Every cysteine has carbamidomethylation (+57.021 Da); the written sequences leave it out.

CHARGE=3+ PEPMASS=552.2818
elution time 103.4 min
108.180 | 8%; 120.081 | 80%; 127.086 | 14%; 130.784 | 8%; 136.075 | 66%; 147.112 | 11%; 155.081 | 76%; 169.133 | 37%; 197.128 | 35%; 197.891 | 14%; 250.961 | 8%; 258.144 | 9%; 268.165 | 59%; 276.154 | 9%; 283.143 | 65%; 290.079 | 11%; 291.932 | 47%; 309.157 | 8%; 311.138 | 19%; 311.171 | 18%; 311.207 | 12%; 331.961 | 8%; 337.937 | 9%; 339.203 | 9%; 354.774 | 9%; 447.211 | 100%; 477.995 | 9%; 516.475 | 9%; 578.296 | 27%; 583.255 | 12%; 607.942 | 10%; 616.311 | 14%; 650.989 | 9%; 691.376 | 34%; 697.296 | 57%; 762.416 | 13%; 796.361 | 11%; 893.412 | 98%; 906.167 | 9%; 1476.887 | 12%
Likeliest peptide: FYLPGLAPVNFCEK (prob. 0.99)
Molecular formula: C79H115N17O20S
Theoretical neutral mass: 1653.8225 Da
Mass error: +0.6 ppm
Share of listed intensity explained: 82%
Bonds covered: 10 of 13
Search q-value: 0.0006
Protein match: Transmembrane 9 superfamily member (Bma-tag-123, A0A0K0J988)
Residues: 21-34
Explained peaks:
147.112 → y1
276.154 → y2
583.255 → y4
697.296 → y5
796.361 → y6
893.412 → y7
447.211 → y7++
616.311 → y11++
311.138 → b2
578.296 → b5
691.376 → b6
762.416 → b7
258.144 → y2-H2O
283.143 → a2
127.086 → PG-CO internal
155.081 → PG internal
169.133 → PV-CO internal
197.128 → PV internal
268.165 → LPG internal
290.079 → CE internal
311.171 → PVN internal
339.203 → PGLA internal
120.081 → imm F
136.075 → imm Y

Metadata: Sampled organism(s): Brugia malayi. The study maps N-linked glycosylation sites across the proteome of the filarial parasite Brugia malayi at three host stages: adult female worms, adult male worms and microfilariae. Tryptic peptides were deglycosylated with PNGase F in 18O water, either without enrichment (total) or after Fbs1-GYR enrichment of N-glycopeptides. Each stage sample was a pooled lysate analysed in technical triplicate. Conditions of this sample: material: whole worms; time: adult female; treatment: PNGase F deglycosylation in 18O water; extract: total tryptic peptides (no enrichment). Digestion was done with trypsin. Mass spectrometer: Q Exactive. Fragmentation method: HCD.